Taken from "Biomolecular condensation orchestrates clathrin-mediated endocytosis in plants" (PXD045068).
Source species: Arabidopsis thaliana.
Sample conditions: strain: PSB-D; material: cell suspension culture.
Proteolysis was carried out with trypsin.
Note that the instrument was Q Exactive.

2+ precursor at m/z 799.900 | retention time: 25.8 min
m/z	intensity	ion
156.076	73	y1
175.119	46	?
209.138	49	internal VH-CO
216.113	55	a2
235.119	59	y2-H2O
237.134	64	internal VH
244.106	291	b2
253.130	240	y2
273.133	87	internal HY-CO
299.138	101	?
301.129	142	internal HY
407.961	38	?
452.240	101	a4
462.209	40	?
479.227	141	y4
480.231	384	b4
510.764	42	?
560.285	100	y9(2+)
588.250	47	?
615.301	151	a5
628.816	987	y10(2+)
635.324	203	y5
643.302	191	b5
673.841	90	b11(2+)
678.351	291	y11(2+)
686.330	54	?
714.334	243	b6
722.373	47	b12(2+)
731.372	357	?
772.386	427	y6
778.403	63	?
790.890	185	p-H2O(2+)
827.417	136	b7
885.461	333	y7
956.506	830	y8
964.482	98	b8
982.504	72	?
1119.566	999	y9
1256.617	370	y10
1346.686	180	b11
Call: GWVHYAIHRPEPH (99%)
Elemental formula: C75H103N23O17 | Calculated monoisotopic mass: 1597.7902 Da | Matched intensity: 90% | Bonds covered: 10 of 12 | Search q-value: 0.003 | Organism: Arabidopsis thaliana | Cleavage: one end was not made by the enzyme | Residues the ladder does not order: G1-W2, P10-E11